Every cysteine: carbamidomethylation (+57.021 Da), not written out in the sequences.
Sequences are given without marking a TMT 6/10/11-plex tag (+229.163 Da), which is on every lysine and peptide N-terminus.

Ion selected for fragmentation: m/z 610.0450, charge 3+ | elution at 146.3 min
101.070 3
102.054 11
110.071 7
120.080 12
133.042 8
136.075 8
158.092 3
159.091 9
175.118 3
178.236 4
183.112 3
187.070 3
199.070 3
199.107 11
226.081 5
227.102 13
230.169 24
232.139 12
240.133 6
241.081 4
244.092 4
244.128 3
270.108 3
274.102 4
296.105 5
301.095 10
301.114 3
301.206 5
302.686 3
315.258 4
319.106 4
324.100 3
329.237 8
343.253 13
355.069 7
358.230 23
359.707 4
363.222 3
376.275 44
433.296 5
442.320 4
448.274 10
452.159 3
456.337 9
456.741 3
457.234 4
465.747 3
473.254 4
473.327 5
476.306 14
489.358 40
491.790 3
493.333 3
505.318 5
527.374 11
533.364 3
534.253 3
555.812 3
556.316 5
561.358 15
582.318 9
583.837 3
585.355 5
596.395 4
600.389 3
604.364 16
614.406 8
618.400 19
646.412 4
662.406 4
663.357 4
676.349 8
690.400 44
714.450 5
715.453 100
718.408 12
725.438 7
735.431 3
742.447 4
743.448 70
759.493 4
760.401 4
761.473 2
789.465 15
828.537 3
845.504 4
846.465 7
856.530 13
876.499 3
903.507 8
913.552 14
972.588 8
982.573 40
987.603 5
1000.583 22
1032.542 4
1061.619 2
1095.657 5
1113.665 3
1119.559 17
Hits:
- IIASELGSLPELK (prob. 99%)
Modifications: only the fixed ones; Molecular formula: C78[13C]8H148N16[15N]2O24; Monoisotopic mass: 1827.1123 Da; Precursor error: +0.5 ppm; Explained intensity: 55%; Bonds covered: 12 of 12; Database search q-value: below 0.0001; Protein match: leucine--tRNA ligase (LARS1, A0ABI7Y1U2); Taxon: Felis catus; Observed mass: 1827.113 Da; Residues whose order the peaks leave open: none
Fragment matches: y1 = 376.28, y2 = 489.36, y3 = 618.40, y4 = 715.45, y4++ = 358.23, y5 = 828.54, y7 = 972.59, b1 = 343.25, b2 = 456.34, b3 = 527.37, b4 = 614.41, b5 = 743.45, b6 = 856.53, b7 = 913.55, b8 = 1000.58, b9 = 1113.67, y3-H2O = 600.39, b4-H2O = 596.40, b5-H2O = 725.44, b8-H2O = 982.57, b9-H2O = 1095.66, a1 = 315.26, precursor-NH3+++ = 604.36, PE-CO internal = 199.11, PE internal = 227.10, immonium E = 102.05, tag ion = 230.17

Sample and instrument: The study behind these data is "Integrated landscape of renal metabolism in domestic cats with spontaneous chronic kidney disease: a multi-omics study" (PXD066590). Sample source (organism): Felis catus. Sample conditions: material: kidney cortex. The protein sample was treated with trypsin for digestion. Which instrument? Orbitrap Fusion Lumos.